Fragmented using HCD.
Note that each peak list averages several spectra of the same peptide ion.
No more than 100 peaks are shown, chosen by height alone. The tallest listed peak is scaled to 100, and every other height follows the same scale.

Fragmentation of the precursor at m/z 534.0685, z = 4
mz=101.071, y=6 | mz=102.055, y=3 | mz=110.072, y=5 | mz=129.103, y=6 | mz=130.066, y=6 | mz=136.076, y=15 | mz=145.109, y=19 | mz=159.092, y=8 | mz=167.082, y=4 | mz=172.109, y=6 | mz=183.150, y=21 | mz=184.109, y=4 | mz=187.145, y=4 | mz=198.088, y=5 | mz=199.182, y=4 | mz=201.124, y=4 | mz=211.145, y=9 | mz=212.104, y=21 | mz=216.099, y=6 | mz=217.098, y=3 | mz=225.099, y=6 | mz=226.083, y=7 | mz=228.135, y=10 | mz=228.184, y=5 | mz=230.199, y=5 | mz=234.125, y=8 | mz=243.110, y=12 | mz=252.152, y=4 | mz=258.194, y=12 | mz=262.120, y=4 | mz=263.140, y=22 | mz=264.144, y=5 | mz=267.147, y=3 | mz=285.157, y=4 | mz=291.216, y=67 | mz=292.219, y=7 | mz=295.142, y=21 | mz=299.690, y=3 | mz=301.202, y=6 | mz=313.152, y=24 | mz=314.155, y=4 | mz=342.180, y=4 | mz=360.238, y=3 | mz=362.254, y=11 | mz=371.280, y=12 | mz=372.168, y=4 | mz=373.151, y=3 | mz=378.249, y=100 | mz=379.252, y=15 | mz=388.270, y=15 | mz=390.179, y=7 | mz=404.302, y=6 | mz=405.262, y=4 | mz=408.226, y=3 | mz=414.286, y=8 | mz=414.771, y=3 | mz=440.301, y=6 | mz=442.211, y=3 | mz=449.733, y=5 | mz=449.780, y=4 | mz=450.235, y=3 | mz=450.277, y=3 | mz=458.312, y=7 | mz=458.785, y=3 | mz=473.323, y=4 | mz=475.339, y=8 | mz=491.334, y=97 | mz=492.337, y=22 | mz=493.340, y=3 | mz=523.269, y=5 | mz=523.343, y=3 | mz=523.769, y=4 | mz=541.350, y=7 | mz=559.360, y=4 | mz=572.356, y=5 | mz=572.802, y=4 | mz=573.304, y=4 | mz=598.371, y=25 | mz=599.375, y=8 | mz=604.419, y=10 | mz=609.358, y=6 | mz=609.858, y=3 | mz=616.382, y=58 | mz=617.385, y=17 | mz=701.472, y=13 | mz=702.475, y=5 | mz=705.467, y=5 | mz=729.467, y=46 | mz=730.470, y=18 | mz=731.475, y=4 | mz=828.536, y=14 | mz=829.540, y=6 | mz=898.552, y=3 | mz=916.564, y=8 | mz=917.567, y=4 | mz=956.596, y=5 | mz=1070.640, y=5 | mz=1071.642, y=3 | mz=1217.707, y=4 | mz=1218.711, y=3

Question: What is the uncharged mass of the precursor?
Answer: First m/z − 1.00728, then × 4: 2132.245 Da.

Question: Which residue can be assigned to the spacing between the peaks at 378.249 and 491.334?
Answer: Between the peaks lies a gap of 113.085, matching leucine or isoleucine (L/I), for which the residue mass is 113.084.

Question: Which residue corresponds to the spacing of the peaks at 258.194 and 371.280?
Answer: The step is 113.086; leucine or isoleucine (L/I) has residue mass 113.084 and matches it.

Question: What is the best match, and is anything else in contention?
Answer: (+144.10)-LLSTGLVQNFPNTIISK(+144.10)
Probability correct: 99%
Other contenders: -

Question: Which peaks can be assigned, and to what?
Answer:
ion	m/z
y1	291.216
y2	378.249
y3	491.334
y4	604.419
y5	705.467
y7	916.564
y7++	458.785
b1	258.194
b2	371.280
b3	458.312
b4	559.360
b5	616.382
b6	729.467
b7	828.536
b8	956.596
b9	1070.640
b10	1217.707
y2-H2O	360.238
y3-H2O	473.323
y7-H2O	898.552
y7-H2O++	449.780
b3-H2O	440.301
b4-H2O	541.350
b5-H2O	598.371
a1	230.199
a6	701.472
int. PN-CO	184.109
int. NT-H2O	198.088
int. LS	201.124
int. PN	212.104
int. NT	216.099
int. VQ	228.135
int. NF-CO	234.125
int. QN	243.110
int. NF	262.120
int. PNT-H2O	295.142
int. PNT	313.152
int. VQN	342.180
int. QNF	390.179
immonium Q	101.071
whole tag	145.109
y1 M+1	292.219
int. PNT M+1	314.155
y2 M+1	379.252
y7-H2O++ M+1	450.277
y3 M+1	492.337
y3 M+2	493.340
b5-H2O M+1	599.375
b5 M+1	617.385
a6 M+1	702.475
b6 M+1	730.470
b6 M+2	731.475
b7 M+1	829.540
y7 M+1	917.567
b9 M+1	1071.642
b10 M+1	1218.711

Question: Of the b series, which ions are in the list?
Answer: b1, b2, b3, b4, b5, b6, b7, b8, b9 and b10.